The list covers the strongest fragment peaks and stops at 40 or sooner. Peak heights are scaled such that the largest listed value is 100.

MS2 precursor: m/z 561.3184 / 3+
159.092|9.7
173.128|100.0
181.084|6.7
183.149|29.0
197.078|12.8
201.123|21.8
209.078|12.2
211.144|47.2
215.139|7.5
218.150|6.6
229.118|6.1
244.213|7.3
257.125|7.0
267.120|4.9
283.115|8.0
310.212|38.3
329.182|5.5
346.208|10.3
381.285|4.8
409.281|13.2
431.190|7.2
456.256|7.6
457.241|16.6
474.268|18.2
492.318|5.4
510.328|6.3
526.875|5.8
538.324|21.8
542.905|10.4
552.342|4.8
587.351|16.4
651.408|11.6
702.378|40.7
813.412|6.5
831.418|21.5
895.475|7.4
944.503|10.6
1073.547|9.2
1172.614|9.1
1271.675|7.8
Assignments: [(173.128, "a2"), (183.149, "int. IP-CO"), (201.123, "b2"), (211.144, "int. IP"), (218.150, "y2"), (229.118, "int. VE"), (257.125, "int. QQ"), (310.212, "int. PLV"), (329.182, "y3-NH3"), (346.208, "y3"), (409.281, "int. PLVV"), (456.256, "y4-H2O"), (457.241, "y4-NH3"), (474.268, "y4"), (492.318, "b5-H2O"), (510.328, "b5"), (538.324, "int. PLVVE"), (587.351, "y5"), (651.408, "int. PLVVEL"), (702.378, "y6"), (813.412, "y7-H2O"), (831.418, "y7"), (944.503, "y8"), (1073.547, "y9"), (1172.614, "y10"), (1271.675, "y11")]
What it could be:
  SIPLVVELEDIQQAK (99%)
PTMs: none | Theoretical neutral mass: 1680.9298 Da | Intensity explained: 82% | Bond coverage: 11 of 14 | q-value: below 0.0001 | Taxon: Entamoeba histolytica | Stretches of unproven order: S1-I2, P3-L4, A14-K15

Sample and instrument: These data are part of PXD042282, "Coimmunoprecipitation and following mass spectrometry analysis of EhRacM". The sample derives from Entamoeba histolytica HM-1:IMSS. Conditions of this sample: strain: HM-1:IMSS; material: trophozoites; genotype: HA-EhRacM overexpression; treatment: DSP crosslinking; medium: BIS medium; extract: anti-HA co-immunoprecipitation eluate. Protein cleavage by trypsin. Note that the instrument was Orbitrap Fusion Lumos.